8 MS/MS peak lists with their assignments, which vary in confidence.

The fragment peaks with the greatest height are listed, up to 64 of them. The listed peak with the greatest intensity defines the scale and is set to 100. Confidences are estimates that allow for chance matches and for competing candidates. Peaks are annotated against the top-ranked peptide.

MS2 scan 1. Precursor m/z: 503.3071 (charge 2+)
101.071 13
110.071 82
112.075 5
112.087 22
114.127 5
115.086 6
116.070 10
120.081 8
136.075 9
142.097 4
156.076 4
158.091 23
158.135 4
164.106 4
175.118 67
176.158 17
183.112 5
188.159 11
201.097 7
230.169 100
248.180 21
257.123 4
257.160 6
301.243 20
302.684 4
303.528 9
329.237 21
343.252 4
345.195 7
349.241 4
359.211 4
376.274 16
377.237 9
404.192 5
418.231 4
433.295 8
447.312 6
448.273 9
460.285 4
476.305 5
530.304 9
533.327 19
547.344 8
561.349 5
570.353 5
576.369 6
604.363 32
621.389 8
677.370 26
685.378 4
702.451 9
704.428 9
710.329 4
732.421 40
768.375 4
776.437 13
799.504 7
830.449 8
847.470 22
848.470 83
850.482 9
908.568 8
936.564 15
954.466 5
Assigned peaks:
| m/z | ion |
|---|---|
| 101.071 | Q immonium |
| 112.087 | R-NH3 immonium |
| 120.081 | F immonium |
| 158.091 | y(1)-NH3 |
| 175.118 | y(1) |
| 230.169 | cleaved tag |
| 257.123 | internal GAQ |
| 257.160 | y(2)-NH3 |
| 301.243 | a(1) |
| 329.237 | b(1) |
| 404.192 | internal FGAQ |
| 476.305 | b(2) |
| 530.304 | y(5) |
| 533.327 | b(3) |
| 576.369 | a(4) |
| 604.363 | b(4) |
| 677.370 | y(6) |
| 704.428 | a(5) |
| 732.421 | b(5) |
Top candidate: (+229.16)-VFGAQVR [good, 90%]
Theoretical neutral mass: 1004.5970 Da | Bond coverage: 6 of 6 | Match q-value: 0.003 | Source protein: PCI domain-containing protein (NEMVEDRAFT_v1g244366, A7SCT7)

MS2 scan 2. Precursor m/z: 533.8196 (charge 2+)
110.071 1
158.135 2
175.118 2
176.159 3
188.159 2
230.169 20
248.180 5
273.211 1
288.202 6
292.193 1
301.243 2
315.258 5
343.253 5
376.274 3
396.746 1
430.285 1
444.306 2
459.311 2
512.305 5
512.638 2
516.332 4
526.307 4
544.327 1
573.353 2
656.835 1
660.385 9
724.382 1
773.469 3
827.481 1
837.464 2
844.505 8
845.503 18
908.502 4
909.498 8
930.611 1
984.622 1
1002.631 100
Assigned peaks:
| m/z | ion |
|---|---|
| 175.118 | y(1) |
| 230.169 | cleaved tag |
| 288.202 | y(2) |
| 315.258 | a(1) |
| 343.253 | b(1) |
| 573.353 | b(3)-CH4SO |
| 660.385 | y(6)-CH4SO |
| 724.382 | y(6) |
Top candidate: (+229.16)-LFM(+15.99)AAIR [fair, 65%] or another sequence or form [speculative, 35%]

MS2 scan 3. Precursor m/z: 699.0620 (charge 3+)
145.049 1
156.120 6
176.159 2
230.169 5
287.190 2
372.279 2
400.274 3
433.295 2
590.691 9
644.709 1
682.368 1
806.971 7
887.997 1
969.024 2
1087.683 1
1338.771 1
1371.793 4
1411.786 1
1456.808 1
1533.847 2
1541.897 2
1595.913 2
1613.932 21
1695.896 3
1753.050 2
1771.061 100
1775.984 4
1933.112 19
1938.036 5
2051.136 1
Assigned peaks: no assignments
Top candidate: no peptide assigned

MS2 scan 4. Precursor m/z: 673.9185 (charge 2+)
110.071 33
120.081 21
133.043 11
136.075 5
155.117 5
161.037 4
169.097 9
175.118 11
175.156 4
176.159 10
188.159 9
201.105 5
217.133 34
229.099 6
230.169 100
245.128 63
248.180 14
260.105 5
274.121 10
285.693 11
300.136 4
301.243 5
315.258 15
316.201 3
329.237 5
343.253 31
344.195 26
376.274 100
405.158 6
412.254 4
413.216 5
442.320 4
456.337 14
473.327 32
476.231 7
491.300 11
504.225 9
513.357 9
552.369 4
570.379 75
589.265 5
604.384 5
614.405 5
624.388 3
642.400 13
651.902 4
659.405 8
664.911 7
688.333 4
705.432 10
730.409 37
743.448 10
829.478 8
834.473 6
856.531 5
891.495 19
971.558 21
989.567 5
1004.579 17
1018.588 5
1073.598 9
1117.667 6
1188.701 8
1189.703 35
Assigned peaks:
| m/z | ion |
|---|---|
| 230.169 | cleaved tag |
| 315.258 | a(1) |
| 343.253 | b(1) |
| 376.274 | y(1) |
| 456.337 | b(2) |
| 491.300 | y(2) |
| 513.357 | b(3) |
| 604.384 | y(3) |
| 614.405 | a(4) |
| 624.388 | b(4)-H2O |
| 642.400 | b(4) |
| 664.911 | p-H2O^2 |
| 705.432 | y(4) |
| 743.448 | b(5) |
| 834.473 | y(5) |
| 856.531 | b(6) |
| 891.495 | y(6) |
| 971.558 | b(7) |
| 1004.579 | y(7) |
Top candidate: (+229.16)-LLGETIDK(+229.16) [firm, 98%]
Theoretical neutral mass: 1345.8223 Da | Bond coverage: 7 of 7 | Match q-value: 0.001 | Source protein: Prominin-like protein (NEMVEDRAFT_v1g209704, A7SBH1)

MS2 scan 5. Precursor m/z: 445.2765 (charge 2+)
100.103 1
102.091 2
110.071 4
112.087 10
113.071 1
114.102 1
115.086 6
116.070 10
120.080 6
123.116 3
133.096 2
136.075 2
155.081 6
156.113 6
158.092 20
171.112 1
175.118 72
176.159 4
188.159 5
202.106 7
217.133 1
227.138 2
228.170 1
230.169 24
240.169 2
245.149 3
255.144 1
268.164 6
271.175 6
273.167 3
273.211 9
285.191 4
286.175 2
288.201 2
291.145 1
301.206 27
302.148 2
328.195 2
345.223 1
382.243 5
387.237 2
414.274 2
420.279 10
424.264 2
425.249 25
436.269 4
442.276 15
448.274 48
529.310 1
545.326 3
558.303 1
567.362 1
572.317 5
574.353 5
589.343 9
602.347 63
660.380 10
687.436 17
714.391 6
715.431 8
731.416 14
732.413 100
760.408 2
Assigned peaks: no assignments
Top candidate: no confident match

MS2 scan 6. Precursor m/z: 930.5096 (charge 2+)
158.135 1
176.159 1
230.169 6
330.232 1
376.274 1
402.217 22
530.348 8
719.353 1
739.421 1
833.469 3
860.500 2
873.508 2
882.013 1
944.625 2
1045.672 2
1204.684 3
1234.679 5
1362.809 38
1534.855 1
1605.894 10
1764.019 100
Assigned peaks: no assignments
Top candidate: no confident match

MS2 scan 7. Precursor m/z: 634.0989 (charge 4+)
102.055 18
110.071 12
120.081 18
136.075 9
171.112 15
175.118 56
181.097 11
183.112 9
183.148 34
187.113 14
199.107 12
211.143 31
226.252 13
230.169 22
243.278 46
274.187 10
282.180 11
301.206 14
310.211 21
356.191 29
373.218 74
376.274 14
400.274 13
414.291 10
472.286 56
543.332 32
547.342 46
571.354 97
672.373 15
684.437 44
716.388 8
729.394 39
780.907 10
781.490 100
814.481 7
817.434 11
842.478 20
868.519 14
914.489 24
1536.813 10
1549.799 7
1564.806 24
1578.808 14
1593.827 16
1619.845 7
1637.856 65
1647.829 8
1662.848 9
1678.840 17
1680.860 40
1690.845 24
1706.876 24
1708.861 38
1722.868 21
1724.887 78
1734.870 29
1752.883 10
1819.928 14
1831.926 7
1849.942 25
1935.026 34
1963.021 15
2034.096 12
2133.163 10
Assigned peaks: no assignments
Top candidate: unknown

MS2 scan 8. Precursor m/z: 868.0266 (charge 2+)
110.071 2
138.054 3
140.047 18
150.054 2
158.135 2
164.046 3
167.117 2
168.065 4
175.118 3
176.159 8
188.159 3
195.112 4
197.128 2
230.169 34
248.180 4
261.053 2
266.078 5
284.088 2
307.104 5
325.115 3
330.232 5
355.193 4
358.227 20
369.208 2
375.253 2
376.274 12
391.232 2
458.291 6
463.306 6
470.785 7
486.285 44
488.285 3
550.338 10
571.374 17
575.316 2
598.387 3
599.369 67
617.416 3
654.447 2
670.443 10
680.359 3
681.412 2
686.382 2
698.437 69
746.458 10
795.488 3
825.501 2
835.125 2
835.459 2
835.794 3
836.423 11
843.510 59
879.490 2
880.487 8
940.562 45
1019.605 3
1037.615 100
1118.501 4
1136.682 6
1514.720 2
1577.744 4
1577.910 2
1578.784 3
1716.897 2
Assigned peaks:
| m/z | ion |
|---|---|
| 167.117 | internal PP-CO |
| 195.112 | internal PP |
| 197.128 | internal VP |
| 230.169 | cleaved tag |
| 330.232 | a(1) |
| 358.227 | b(1) |
| 376.274 | y(1) |
| 391.232 | internal VPPP |
| 458.291 | a(2) |
| 463.306 | y(2) |
| 470.785 | y(7)^2 |
| 486.285 | b(2) |
| 488.285 | internal PPPPV |
| 550.338 | y(3) |
| 571.374 | a(3) |
| 575.316 | internal PPPPVS |
| 599.369 | b(3) |
| 670.443 | a(4) |
| 681.412 | b(4)-NH3 |
| 698.437 | b(4) |
| 746.458 | y(5) |
| 795.488 | b(5) |
| 825.501 | y(6)-H2O |
| 843.510 | y(6) |
| 940.562 | y(7) |
| 1019.605 | y(8)-H2O |
| 1037.615 | y(8) |
| 1136.682 | y(9) |
Top candidate: (+229.16)-QQIVPPPPVSSK(+229.16) [firm, 99%]
Theoretical neutral mass: 1734.0446 Da | Bond coverage: 10 of 11 | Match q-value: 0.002 | Source protein: Constitutive coactivator of PPAR-gamma-like protein 1 homolog (NEMVEDRAFT_v1g240506, A7RT77)

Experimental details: Organism(s): Nematostella vectensis. Sample conditions: material: decellularized mesoglea (extracellular matrix). Digested with trypsin. Instrument for these spectra: Q Exactive.